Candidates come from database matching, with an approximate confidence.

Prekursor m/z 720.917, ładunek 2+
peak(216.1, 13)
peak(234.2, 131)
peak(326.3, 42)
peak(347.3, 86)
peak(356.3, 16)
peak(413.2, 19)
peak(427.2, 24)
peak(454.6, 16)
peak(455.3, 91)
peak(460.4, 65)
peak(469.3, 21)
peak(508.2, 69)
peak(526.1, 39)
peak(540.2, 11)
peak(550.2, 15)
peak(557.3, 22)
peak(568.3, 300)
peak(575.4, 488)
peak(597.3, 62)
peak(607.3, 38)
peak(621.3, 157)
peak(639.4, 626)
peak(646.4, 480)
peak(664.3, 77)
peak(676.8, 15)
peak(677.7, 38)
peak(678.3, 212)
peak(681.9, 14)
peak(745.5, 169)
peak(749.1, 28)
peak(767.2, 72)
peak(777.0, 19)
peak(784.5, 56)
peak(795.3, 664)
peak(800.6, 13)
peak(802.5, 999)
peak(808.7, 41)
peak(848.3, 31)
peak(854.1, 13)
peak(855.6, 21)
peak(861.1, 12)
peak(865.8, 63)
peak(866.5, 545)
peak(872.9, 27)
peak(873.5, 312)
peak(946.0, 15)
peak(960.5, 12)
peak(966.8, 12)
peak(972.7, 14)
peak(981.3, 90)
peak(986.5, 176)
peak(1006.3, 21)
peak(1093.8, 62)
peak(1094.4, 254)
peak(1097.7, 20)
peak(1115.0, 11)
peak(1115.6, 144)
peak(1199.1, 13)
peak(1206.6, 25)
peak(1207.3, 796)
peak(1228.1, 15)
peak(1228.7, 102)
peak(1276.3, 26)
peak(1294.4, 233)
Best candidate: [Acetyl]-AVLELAGVADILSK - strong, 90%
Theoretical neutral mass: 1439.8235 Da
Share of listed intensity explained: 74%
Bond coverage: 11 of 13
Order taken from the database: A1-V2, S13-K14
Assigned peaks:
234.2	y2
326.3	b3
347.3	y3
427.2	a4
455.3	b4
460.4	y4
557.3	y5-H2O
568.3	b5
575.4	y5
621.3	b6-H2O
639.4	b6
646.4	y6
678.3	b7-H2O
745.5	y7
784.5	y8-H2O
795.3	b8
802.5	y8
855.6	y9-H2O
866.5	b9
873.5	y9
986.5	y10
1094.4	b11
1115.6	y11
1228.7	y12

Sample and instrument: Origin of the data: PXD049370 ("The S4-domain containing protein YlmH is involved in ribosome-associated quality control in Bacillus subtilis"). The origin of the sample is Bacillus subtilis subsp. subtilis str. 168. Recorded for this sample: strain: 168; material: cells; medium: LB; extract: anti-FLAG affinity pull-down, in-gel tryptic digest. Digestion protease: trypsin. Spectra were acquired on Q Exactive Plus. Fragments were measured at unit resolution, so match them within 0.5 m/z.